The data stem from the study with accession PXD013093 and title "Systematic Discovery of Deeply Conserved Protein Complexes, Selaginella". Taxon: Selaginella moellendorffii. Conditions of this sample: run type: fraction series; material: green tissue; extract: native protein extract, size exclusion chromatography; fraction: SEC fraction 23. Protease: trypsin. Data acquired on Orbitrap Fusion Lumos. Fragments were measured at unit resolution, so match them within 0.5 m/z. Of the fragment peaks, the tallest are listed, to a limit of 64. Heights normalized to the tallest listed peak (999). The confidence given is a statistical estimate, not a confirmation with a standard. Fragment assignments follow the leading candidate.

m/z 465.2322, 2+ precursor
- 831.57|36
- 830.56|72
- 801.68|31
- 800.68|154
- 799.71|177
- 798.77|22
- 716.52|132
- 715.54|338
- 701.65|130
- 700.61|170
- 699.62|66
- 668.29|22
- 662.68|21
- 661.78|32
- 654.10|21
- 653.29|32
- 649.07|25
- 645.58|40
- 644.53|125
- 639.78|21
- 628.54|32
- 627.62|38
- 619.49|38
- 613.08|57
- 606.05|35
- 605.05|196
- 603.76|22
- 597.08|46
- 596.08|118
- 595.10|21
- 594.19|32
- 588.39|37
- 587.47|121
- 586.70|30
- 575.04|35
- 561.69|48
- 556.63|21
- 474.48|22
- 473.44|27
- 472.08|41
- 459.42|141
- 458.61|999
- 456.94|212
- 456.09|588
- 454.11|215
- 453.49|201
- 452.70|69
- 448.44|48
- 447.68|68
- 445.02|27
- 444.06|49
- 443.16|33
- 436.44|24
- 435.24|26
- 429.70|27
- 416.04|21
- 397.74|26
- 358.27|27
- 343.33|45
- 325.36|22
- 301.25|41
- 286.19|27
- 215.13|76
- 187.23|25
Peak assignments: y4 at 458.61 | y6 +GE at 644.53 | y7 +A at 715.54 | y8 +D at 830.56 | b2 +VD at 215.13 | b3 +A at 286.19 | a2 at 187.23 | y5 or b6 at 587.47 | prec-H2O++ at 456.09 | y4 M+1 at 459.42 | y6 M+1 at 645.58 | y7 M+1 at 716.52 | y8 M+1 at 831.57
Likeliest peptide: VDAGEDPVK, 0.99
Modified residues: none | Chemical formula: C39H64N10O16 | Calculated mass: 928.4502 Da | Mass error: -0.4 ppm | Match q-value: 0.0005 | Neutral mass: 928.450 Da | Order not shown by the fragments: G4-E5, D6-K9